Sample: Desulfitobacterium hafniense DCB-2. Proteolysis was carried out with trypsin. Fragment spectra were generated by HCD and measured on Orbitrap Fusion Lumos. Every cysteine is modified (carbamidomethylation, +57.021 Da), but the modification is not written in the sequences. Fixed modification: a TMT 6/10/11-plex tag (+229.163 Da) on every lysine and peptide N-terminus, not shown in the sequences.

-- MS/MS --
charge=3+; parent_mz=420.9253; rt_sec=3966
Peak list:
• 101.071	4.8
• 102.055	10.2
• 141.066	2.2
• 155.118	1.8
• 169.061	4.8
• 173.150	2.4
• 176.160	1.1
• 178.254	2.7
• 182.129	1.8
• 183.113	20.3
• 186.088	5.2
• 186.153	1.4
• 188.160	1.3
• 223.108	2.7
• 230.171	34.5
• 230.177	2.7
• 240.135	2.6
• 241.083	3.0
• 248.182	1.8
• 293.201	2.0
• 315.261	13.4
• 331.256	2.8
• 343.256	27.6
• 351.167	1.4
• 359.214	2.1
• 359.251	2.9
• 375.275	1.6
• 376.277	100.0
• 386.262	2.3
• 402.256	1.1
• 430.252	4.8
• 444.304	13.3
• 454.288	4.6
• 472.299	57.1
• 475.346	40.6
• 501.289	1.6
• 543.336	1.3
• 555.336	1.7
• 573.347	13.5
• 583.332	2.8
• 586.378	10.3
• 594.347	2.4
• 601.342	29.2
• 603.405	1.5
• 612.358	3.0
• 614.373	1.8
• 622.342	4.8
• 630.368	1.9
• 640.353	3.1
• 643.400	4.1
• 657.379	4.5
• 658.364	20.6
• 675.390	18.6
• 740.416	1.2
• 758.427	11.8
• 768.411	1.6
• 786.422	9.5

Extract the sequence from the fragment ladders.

For precursor m/z 420.9253 and charge 3+: neutral mass 1259.754 Da.

y ions read from the C-terminal end; the starting point is water plus a proton (19.018):
y1 376.277: +357.259 = K(+229.16)
y2 475.346: +99.069 = V
y3 603.405: +128.059 = Q
Interval from the last y ion to the full peptide (MH+): 657.36 = a gap (residues unknown)

The b ladder begins at 1.007 (a proton) and is read from the N-terminus:
b1 343.256: +342.249 = L/I with the terminal +229.16
b2 472.299: +129.043 = E
b3 601.342: +129.043 = E
b4 658.364: +57.022 = G
b5 786.422: +128.058 = Q
Step from the last b ion to MH+ less water: 456.33 = possibly K(+229.16) + V (order not shown)

LEEGQVK is the matched peptide, and its calculated mass is 1259.749 Da. Caveat: nothing in these steps tells L from I.

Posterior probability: 99%
Peak identities: {"y1": 376.277, "b2": 472.299, "y2": 475.346, "whole tag": 230.171, "b3": 601.342, "b1": 343.256, "b4": 658.364, "a3": 573.347, "a1": 315.261, "a2": 444.304, "a5": 758.427, "y3-NH3": 586.378, "E immonium": 102.055, "b5": 786.422, "internal GQ": 186.088, "Q immonium": 101.071, "b2-H2O": 454.288, "y4-NH3": 643.400, "b4-H2O": 640.353, "y1-NH3": 359.251, "b3-H2O": 583.332, "a4": 630.368, "b5-H2O": 768.411, "y3": 603.405}